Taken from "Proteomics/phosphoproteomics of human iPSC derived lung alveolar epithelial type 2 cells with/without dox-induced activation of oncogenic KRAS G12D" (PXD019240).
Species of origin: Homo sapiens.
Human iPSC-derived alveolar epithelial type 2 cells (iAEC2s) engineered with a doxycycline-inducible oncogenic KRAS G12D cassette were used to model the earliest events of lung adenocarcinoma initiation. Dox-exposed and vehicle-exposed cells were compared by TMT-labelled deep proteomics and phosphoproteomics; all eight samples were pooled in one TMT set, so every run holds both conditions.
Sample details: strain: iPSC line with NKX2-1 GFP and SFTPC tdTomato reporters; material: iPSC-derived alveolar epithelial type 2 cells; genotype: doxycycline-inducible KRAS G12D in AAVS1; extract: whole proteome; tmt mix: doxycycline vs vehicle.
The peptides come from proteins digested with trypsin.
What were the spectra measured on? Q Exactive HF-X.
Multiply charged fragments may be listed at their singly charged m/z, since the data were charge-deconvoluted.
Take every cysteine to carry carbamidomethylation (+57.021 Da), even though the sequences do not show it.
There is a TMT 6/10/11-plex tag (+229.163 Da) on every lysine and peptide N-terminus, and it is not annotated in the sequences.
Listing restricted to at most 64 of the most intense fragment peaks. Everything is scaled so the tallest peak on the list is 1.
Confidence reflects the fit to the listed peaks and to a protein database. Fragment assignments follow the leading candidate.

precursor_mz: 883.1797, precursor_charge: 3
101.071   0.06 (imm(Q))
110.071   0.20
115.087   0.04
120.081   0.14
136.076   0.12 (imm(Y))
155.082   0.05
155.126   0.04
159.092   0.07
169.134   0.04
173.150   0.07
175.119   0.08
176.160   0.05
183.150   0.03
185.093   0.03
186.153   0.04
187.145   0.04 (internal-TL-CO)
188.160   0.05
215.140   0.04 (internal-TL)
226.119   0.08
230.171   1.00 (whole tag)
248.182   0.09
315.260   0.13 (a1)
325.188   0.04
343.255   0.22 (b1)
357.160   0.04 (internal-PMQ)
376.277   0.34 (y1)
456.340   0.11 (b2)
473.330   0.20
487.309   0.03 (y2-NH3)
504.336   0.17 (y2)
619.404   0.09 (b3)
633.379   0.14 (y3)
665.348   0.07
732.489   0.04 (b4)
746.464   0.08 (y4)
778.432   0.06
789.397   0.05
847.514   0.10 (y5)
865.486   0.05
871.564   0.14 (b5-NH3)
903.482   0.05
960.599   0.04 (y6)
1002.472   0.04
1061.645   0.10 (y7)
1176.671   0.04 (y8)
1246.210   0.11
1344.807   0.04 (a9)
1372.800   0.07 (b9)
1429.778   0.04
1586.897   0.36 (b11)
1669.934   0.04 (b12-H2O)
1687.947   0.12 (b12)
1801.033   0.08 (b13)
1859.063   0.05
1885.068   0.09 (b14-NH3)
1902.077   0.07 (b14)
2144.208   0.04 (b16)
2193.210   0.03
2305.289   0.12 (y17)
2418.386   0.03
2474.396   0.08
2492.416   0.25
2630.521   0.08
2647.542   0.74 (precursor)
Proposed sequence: IIYLRPMQQVDTLTLEQK, firm, 99%
Modifications: only the fixed ones
Molecular formula: C114[13C]8H205N27[15N]2O33S
Precursor error: -0.4 ppm
Matched intensity: 67%
Cleavages seen: 13 of 17
From protein: F-box only protein 38 (FBXO38, Q6PIJ6)
Organism: Homo sapiens
Observed mass: 2646.517 Da
Stretches of unproven order: R5-Q9